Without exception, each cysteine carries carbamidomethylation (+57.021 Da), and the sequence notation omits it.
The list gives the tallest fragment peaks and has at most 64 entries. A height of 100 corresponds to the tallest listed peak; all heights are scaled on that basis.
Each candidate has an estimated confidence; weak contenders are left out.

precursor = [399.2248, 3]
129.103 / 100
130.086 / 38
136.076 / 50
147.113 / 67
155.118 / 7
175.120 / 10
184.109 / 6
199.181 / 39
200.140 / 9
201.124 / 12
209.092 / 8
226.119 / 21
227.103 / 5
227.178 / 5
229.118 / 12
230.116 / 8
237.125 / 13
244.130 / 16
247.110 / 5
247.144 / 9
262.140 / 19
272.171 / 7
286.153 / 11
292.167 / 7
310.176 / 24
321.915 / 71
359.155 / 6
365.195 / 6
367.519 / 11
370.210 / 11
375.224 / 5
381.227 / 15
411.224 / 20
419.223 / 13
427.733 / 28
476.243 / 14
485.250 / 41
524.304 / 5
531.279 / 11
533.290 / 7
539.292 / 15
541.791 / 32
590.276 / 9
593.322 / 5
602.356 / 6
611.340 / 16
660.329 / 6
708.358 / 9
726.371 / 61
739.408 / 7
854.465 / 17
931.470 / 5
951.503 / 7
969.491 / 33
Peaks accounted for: 129.103 = y1-H2O, 130.086 = y1-NH3, 136.076 = immonium Y, 147.113 = y1, 199.181 = a2, 201.124 = internal SL, 227.178 = b2, 229.118 = internal ID, 244.130 = internal DK, 292.167 = y2-H2O, 310.176 = y2, 359.155 = internal DKD, 411.224 = y3, 419.223 = y7-NH3^2, 427.733 = y7^2, 476.243 = y8-H2O^2, 485.250 = y8^2, 524.304 = y4, 541.791 = y9^2, 593.322 = y5-H2O, 611.340 = y5, 708.358 = y6-H2O, 726.371 = y6, 854.465 = y7, 969.491 = y8
Possible peptides:
1. IIDKDSLTYK (prob. 0.99)
Mods: none; Precursor error: +2.5 ppm; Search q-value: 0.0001

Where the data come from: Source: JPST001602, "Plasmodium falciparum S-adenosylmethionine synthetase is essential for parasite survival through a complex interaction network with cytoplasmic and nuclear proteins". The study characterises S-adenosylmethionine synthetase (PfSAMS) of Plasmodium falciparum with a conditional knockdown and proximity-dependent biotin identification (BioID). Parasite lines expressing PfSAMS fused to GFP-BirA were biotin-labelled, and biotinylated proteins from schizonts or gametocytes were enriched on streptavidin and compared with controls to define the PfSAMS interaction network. Experimental condition: organism: Plasmodium falciparum; strain: NF54; extract: streptavidin pull-down of biotinylated proteins; method: nanoLC-MS/MS Orbitrap Exploris 480 DDA positive mode. Cleaved with trypsin. Fragmentation was carried out by HCD.